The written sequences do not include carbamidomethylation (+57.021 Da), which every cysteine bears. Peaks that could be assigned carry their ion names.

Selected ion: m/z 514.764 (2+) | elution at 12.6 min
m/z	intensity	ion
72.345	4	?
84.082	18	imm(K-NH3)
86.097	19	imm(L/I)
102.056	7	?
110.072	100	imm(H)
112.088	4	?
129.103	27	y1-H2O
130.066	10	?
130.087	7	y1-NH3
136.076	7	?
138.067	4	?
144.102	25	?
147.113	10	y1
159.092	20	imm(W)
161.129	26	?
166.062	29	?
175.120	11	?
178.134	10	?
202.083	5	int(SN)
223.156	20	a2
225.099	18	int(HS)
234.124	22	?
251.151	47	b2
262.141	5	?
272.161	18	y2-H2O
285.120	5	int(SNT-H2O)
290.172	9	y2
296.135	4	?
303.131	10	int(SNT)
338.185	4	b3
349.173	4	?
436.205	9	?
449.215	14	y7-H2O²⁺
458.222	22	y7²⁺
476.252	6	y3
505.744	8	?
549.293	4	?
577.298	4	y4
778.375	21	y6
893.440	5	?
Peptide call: LHSNTWE[Methyl]K
How sure: 0.90
Modified residues: methylation on E7 | Chemical formula: C46H69N13O14 | Theoretical neutral mass: 1027.5087 Da | Intensity explained: 67% | Backbone bonds with an ion: 7 of 7 | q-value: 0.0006 | Observed mass: 1027.513 Da

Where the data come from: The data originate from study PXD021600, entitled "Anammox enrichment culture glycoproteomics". The study's record names Candidatus Kuenenia stuttgartensis and Candidatus Brocadia sapporoensis. Recorded for this sample: material: enrichment culture biomass. Proteins were digested with trypsin. Precursors were fragmented using HCD; instrument: Q Exactive.